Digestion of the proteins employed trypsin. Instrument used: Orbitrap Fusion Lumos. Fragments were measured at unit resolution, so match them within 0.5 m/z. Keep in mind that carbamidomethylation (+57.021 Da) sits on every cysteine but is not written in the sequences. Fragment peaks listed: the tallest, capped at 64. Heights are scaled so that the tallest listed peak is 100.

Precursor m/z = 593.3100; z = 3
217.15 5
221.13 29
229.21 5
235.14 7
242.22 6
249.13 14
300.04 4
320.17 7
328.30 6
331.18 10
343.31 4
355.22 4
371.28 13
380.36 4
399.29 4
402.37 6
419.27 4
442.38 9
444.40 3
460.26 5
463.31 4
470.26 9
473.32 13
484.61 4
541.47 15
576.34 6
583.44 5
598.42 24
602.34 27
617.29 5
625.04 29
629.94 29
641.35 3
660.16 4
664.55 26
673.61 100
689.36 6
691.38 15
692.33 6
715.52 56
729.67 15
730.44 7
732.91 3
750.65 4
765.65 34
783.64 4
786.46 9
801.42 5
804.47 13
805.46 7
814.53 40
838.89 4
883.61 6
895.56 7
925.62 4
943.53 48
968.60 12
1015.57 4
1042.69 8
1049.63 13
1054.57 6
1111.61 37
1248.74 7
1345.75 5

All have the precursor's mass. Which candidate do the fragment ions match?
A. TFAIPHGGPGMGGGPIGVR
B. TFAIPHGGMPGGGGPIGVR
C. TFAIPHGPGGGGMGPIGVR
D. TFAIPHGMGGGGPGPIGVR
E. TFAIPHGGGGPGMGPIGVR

E
Looking at matched b and y ions, we get 17 for A, 17 for B, 18 for C, 16 for D and 23 for E.

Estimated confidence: 99%
Interpreted peaks:
m/z 221.13: a2
m/z 249.13: b2
m/z 320.17: b3
m/z 331.18: y3
m/z 442.38: y9^2
m/z 444.40: y4
m/z 541.47: y5
m/z 598.42: y6
m/z 625.04: y14^2
m/z 673.61: y15^2
m/z 715.52: b16-H2O^2
m/z 729.67: y7 or y16^2
m/z 765.65: y17^2
m/z 786.46: y8
m/z 838.89: y18^2
m/z 883.61: y9
m/z 895.56: b10
m/z 1049.63: b12
m/z 1054.57: y12
m/z 1111.61: y13
m/z 1248.74: y14
m/z 1345.75: y15